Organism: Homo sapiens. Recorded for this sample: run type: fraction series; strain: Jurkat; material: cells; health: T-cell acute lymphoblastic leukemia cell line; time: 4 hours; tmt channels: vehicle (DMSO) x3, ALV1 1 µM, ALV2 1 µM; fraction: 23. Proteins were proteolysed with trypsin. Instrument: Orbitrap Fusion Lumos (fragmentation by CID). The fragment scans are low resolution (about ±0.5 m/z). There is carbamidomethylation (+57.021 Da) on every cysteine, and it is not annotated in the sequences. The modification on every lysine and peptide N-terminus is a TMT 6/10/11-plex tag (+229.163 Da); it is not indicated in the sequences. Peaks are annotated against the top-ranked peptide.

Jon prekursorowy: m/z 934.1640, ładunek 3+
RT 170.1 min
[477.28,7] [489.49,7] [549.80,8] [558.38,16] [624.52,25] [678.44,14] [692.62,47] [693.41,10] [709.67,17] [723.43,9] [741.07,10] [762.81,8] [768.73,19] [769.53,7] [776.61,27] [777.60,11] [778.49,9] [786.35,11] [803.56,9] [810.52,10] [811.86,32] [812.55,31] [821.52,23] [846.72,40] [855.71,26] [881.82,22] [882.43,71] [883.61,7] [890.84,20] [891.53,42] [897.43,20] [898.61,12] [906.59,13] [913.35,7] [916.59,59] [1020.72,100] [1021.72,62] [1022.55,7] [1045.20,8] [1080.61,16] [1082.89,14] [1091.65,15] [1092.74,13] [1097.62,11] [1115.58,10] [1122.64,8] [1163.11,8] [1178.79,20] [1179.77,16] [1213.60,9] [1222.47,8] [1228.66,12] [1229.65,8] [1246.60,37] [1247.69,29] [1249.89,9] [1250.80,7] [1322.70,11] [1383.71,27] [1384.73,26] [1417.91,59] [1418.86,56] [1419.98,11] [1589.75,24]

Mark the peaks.
| m/z | ion |
|---|---|
| 477.28 | y(2)+ +TK |
| 624.52 | y(3)+ +F |
| 723.43 | y(4)+ +V |
| 810.52 | y(5)+ +S |
| 1020.72 | y(7)+ +PL |
| 1091.65 | y(8)+ +A |
| 1178.79 | y(9)+ +S |
| 1249.89 | y(10)+ +A |
| 1417.91 | y(12)+ +PA |
| 709.67 | y(12)++ |
| 678.44 | y(17)+++ |
| 558.38 | b(3)+ +EQA |
| 897.43 | b(6)+ +PLE |
| 1115.58 | b(8)+ +MS |
| 1246.60 | b(9)+ +M |
| 1383.71 | b(10)+ +H |
| 692.62 | b(10)++ |
| 741.07 | b(11)++ +P |
| 776.61 | b(12)++ +A |
| 811.86 | b(13)++ +A |
| 855.71 | b(14)++ +S |
| 906.59 | y(6)-NH3+ |
| 1097.62 | b(8)-H2O+ |
| 1228.66 | b(9)-H2O+ |
| 846.72 | b(14)-H2O++ |
| 898.61 | b(6)+ 13C |
| 1021.72 | y(7)+ 13C |
| 1092.74 | y(8)+ 13C |
| 1179.77 | y(9)+ 13C |
| 1247.69 | b(9)+ 13C |
| 1250.80 | y(10)+ 13C |
| 1384.73 | b(10)+ 13C |
| 1418.86 | y(12)+ 13C |

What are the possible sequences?
EQAPLEMSMHPAASAPLSVFTK
ID confidence: high

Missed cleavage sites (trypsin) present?
Zero.